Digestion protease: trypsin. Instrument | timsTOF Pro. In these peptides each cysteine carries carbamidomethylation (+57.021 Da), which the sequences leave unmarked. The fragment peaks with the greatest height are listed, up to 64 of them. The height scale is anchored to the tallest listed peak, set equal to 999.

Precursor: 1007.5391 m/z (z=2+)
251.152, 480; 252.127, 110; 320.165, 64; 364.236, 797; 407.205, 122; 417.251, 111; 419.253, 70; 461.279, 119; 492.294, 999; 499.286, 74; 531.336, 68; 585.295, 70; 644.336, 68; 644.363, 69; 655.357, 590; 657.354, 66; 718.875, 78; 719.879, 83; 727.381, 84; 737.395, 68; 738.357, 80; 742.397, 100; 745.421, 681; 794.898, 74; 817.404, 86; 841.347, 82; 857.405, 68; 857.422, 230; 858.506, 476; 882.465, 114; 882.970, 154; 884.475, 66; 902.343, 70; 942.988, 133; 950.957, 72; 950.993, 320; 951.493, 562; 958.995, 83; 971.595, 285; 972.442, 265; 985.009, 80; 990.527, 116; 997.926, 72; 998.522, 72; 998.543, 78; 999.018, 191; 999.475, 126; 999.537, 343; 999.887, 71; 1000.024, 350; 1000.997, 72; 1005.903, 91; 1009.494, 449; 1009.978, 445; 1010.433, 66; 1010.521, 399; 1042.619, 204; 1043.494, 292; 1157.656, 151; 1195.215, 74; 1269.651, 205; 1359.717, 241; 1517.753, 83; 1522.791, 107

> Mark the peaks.
417.251 -> y3+ +LER | 644.363 -> y5+ +NI | 745.421 -> y6+ +T | 858.506 -> y7+ +L | 971.595 -> y8+ +L | 1042.619 -> y9+ +A | 1157.656 -> y10+ +D | 1359.717 -> y12+ +SD | 1522.791 -> y13+ +Y | 882.465 -> y15++ +LQ | 950.993 -> y16++ +H | 251.152 -> b2+ +IH | 364.236 -> b3+ +L | 492.294 -> b4+ +Q | 655.357 -> b5+ +Y | 742.397 -> b6+ +S | 857.422 -> b7+ +D | 972.442 -> b8+ +D | 1043.494 -> b9+ +A | 1269.651 -> b11+ +LL | 817.404 -> y14-NH3++ | 998.522 -> precursor-H2O++ | 999.018 -> precursor-NH3++ | 882.970 -> y15++ M+1 | 951.493 -> y16++ M+1

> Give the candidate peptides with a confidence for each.
IHLQYSDDALLTNILER, probability 99%